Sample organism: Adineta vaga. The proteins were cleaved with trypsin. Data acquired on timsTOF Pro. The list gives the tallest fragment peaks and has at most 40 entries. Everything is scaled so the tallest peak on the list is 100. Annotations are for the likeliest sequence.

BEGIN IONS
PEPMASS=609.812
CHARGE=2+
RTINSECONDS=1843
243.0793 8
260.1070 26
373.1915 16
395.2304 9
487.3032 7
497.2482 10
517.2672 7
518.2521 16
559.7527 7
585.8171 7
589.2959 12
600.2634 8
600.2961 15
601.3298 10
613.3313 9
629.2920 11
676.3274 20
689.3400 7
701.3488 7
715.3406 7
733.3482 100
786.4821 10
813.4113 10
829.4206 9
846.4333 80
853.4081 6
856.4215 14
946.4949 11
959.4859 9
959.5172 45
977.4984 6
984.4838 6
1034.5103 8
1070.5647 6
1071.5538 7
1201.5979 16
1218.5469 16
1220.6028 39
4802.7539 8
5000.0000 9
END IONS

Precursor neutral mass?
By the relation M = (m/z − 1.00728) × 2, M is 1217.609 Da.

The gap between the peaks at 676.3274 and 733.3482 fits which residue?
Gap: 57.0208 | Match: glycine (G) | Residue mass: 57.0215

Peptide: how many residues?
12 amino acid residues.

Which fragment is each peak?
y6: 589.2959
y7: 676.3274
y8: 733.3482
y9: 846.4333
y10: 959.5172
b2: 260.1070
b3: 373.1915
y8-H2O: 715.3406
b2-NH3: 243.0793

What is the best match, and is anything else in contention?
MQLLGSAGNEAK
Assignment confidence: 0.99

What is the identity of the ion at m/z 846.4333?
The identity of the m/z 846.4333 peak is y9: the last 9 residues (LGSAGNEAK), charge 1+.

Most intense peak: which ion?
m/z 733.3482 is due to y8, that is, the last 8 residues (GSAGNEAK), charge 1+.

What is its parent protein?
Uncharacterized protein (EDS130_LOCUS1935, A0A815NH16, Adineta ricciae), residues 802 to 813; number of other genes with the same peptide: 1.